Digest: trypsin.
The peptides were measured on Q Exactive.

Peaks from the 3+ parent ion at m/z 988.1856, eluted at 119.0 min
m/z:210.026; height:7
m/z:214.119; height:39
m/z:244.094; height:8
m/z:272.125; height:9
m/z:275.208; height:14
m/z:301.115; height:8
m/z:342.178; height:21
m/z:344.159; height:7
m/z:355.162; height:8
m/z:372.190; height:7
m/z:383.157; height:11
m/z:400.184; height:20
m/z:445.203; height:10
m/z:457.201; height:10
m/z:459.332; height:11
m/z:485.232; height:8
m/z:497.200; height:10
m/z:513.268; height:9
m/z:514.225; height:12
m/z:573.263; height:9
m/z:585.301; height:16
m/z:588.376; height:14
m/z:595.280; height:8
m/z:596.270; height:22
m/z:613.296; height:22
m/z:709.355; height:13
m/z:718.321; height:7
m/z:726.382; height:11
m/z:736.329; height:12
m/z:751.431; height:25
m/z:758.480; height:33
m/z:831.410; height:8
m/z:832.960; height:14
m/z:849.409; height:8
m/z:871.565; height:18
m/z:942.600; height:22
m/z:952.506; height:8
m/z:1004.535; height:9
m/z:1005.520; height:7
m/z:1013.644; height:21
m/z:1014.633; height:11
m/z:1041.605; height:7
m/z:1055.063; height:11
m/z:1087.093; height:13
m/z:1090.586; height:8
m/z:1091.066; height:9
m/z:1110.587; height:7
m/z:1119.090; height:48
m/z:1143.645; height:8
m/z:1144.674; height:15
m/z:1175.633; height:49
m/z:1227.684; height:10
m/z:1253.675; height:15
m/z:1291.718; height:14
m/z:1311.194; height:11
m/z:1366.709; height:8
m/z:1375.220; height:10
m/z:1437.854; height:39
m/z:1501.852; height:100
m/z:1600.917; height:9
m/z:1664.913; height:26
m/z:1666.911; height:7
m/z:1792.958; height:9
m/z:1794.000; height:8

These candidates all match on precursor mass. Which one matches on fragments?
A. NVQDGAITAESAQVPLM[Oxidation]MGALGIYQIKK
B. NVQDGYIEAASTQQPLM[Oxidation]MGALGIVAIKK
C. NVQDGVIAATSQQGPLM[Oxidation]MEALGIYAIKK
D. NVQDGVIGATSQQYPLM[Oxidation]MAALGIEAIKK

It is D, NVQDGVIGATSQQYPLM[Oxidation]MAALGIEAIKK.

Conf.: probable
Also possible: NVQDGVIGATSQQYPLMM[Oxidation]AALGIEAIKK - outside chance
Peaks accounted for, assuming the first: y(2) at 275.208 | y(4) at 459.332 | y(5) at 588.376 | y(7) at 758.480 | y(8) at 871.565 | y(9) at 942.600 | y(10) at 1013.644 | y(11) at 1144.674 | y(12) at 1291.718 | y(14) at 1501.852 | y(14)(2+) at 751.431 | y(15) at 1664.913 | y(15)(2+) at 832.960 | y(16) at 1792.958 | y(18)(2+) at 1004.535 | y(19)(2+) at 1055.063 | y(20)(2+) at 1090.586 | y(21)(2+) at 1119.090 | y(22)(2+) at 1175.633 | y(24)(2+) at 1253.675 | y(25)(2+) at 1311.194 | y(26)(2+) at 1375.220 | b(2) at 214.119 | b(3) at 342.178 | b(4) at 457.201 | b(5) at 514.225 | b(6) at 613.296 | b(7) at 726.382 | y(14)-CH4SO at 1437.854 | y(15)-CH4SO at 1600.917 | y(17)-NH3(2+) at 952.506 | y(21)-CH4SO(2+) at 1087.093 | y(21)-NH3(2+) at 1110.587 | y(26)-NH3(2+) at 1366.709 | b(5)-NH3 at 497.200 | b(6)-H2O at 595.280 | b(6)-NH3 at 596.270 | b(7)-NH3 at 709.355 | a(6) at 585.301 | QD internal at 244.094 | DGV internal at 272.125 | QDG internal at 301.115 | SQQ internal at 344.159 | VQDG internal at 400.184 | TSQQ internal at 445.203